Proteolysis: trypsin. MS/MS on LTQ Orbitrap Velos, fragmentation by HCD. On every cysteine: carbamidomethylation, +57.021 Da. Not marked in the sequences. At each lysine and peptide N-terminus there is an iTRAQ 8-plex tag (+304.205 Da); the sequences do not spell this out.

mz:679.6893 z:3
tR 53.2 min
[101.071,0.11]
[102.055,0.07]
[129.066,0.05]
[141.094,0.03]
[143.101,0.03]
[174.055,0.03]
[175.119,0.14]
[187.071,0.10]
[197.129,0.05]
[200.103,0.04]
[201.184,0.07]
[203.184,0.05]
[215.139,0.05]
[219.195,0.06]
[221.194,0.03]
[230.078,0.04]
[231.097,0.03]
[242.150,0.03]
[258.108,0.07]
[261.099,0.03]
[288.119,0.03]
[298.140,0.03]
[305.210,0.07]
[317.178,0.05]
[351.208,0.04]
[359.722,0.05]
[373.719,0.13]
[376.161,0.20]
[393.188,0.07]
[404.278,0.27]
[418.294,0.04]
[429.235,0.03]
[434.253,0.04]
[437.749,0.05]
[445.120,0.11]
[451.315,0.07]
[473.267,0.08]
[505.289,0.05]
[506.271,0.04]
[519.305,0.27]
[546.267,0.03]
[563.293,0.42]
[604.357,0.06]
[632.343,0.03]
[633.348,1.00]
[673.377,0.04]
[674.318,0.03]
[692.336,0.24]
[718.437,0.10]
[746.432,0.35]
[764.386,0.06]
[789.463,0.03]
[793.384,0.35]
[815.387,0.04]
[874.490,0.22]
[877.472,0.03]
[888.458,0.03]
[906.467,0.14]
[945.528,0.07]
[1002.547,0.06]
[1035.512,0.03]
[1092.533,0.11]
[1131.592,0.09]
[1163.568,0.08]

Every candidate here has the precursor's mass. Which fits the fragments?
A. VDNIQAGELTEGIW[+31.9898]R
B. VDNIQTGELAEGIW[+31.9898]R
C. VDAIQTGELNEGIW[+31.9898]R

Option A: VDNIQAGELTEGIW[+31.9898]R. b and y ions matched in the spectrum: 18 for A, 11 for B and 7 for C.

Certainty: 0.90
Ions assigned: imm. Q 101.07 | imm. E 102.06 | internal AG 129.07 | y1 175.12 | internal GE 187.07 | internal LT-H2O 197.13 | internal QA 200.10 | internal LT 215.14 | internal DN 230.08 | internal TE 231.10 | internal IQ 242.15 | internal AGE 258.11 | internal TEG 288.12 | whole tag 305.21 | y2-NH3 376.16 | y2 393.19 | b1 404.28 | y3 506.27 | b2 519.31 | y4-NH3 546.27 | y4 563.29 | b3 633.35 | y5-H2O 674.32 | y5 692.34 | a4 718.44 | b4 746.43 | y6 793.38 | b5 874.49 | y7-H2O 888.46 | y7 906.47 | b6 945.53 | b7 1002.55 | y8 1035.51 | y9 1092.53 | b8 1131.59 | y10 1163.57